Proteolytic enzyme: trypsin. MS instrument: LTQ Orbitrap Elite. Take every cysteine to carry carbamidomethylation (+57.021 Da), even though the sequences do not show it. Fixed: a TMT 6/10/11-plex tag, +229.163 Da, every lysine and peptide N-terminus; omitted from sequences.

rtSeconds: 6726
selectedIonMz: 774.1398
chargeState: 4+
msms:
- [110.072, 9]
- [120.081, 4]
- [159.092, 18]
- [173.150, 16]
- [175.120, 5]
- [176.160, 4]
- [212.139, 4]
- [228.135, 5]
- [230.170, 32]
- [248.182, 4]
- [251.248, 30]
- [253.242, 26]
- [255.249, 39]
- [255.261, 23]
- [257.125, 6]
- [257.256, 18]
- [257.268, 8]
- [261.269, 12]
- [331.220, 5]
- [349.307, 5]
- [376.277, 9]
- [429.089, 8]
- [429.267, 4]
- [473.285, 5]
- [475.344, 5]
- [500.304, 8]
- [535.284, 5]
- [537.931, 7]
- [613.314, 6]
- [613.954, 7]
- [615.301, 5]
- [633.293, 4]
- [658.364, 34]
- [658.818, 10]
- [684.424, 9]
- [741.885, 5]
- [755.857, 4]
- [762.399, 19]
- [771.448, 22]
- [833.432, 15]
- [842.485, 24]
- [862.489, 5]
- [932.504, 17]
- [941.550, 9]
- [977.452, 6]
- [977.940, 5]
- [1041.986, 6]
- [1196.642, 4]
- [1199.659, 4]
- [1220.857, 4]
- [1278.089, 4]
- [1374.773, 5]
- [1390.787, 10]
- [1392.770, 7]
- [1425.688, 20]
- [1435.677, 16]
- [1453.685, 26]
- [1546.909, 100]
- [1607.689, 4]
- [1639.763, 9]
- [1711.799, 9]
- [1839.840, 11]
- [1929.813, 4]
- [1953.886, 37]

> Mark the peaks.
m/z 175.120: y1
m/z 473.285: y4
m/z 658.364: y6
m/z 771.448: y7
m/z 842.485: y8
m/z 941.550: y9
m/z 429.267: b3
m/z 500.304: b4
m/z 762.399: b6
m/z 833.432: b7
m/z 932.504: b8
m/z 535.284: b9(2+)
m/z 615.301: b10(2+)
m/z 658.818: b11(2+)
m/z 1453.685: b12
m/z 1639.763: b13
m/z 1839.840: b15
m/z 613.954: b15(3+)
m/z 1953.886: b17
m/z 977.452: b17(2+)
m/z 1435.677: b12-H2O
m/z 1425.688: a12
m/z 228.135: internal VQ
m/z 257.125: internal GQA
m/z 110.072: immonium H
m/z 120.081: immonium F
m/z 159.092: immonium W
m/z 230.170: tag ion

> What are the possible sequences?
1) AAGAFDAVHCSHWAEGGAGAVALGQAVQR [0.99]

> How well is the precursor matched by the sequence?
The deviation from the calculated m/z of 774.1373 is +3.2 ppm.

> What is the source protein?
C-1-tetrahydrofolate synthase, cytoplasmic (A0A3Q2CY29), residues 775 to 803 (not unique: other genes encoding it, 1).

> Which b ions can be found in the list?
b3, b4, b6, b7, b8, b9, b10, b11, b12, b13, b15 and b17.

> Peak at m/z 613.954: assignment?
m/z 613.954 is due to b15(3+), that is, the first 15 residues (AAGAFDAVHCSHWAE), charge 3+.